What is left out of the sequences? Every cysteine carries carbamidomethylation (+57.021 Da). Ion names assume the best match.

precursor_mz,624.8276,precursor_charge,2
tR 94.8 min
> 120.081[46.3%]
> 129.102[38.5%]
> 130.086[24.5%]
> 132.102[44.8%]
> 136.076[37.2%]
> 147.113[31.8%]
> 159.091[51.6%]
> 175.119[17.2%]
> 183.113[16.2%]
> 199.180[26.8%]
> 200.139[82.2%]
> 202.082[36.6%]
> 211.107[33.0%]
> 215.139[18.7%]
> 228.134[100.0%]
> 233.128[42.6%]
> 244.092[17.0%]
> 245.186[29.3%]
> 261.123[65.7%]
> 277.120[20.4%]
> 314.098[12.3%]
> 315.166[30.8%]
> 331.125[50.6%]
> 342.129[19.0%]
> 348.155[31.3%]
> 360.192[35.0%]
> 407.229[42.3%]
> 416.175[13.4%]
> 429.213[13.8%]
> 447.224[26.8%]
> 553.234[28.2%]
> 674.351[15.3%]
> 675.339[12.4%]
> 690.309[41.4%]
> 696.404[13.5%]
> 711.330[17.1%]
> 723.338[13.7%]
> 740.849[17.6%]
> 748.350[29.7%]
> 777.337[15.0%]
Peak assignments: 132.102 y1 | 136.076 imm. Y | 200.139 a2 | 211.107 b2-NH3 | 228.134 b2 | 245.186 y2 | 315.166 b3 | 331.125 int SNE | 348.155 int SPY | 360.192 int PYV | 447.224 int SPYV | 674.351 b6 | 690.309 int PYVSNE
Call: NLSPYVSNELL - 99%
Mods: none
Precursor mass error: +0.7 ppm
Backbone bonds with an ion: 5 of 10
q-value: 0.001
Neutral mass: 1247.641 Da
Residues whose order the peaks leave open: N1-L2, P4-V6, S7-E9

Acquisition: The study's record names Homo sapiens and Mus musculus. Protease: trypsin. Data acquired on Orbitrap Exploris 480.